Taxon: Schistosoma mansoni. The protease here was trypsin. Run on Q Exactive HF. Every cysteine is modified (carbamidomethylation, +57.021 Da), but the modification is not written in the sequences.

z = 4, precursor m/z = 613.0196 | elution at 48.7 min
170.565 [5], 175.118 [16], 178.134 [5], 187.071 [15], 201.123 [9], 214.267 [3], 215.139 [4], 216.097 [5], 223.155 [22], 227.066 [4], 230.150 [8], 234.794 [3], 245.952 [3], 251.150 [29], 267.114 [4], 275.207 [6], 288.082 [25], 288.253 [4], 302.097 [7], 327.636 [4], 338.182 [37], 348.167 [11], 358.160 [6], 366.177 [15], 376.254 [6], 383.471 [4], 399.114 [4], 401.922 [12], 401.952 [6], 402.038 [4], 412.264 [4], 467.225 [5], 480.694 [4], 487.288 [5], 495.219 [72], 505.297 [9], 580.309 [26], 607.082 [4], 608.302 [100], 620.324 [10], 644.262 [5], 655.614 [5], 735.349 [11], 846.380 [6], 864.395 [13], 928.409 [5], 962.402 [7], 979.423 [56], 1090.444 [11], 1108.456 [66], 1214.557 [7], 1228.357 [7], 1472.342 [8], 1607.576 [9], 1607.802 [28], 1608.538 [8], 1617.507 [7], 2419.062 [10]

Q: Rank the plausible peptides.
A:
#1 HIDELFGEDGDLEDEDDETKK | 99%

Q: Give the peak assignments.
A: int GE (187.071) | a2 (223.155) | int TK (230.150) | b2 (251.150) | y2 (275.207) | int DGD (288.082) | int GED (302.097) | a3 (338.182) | b3-H2O (348.167) | int IDE (358.160) | b3 (366.177) | y3 (376.254) | a4 (467.225) | y4-H2O (487.288) | b4 (495.219) | y4 (505.297) | a5 (580.309) | b5 (608.302) | y5 (620.324) | y6 (735.349) | y7-H2O (846.380) | y7 (864.395) | y8-NH3 (962.402) | y8 (979.423) | y9-H2O (1090.444) | y9 (1108.456)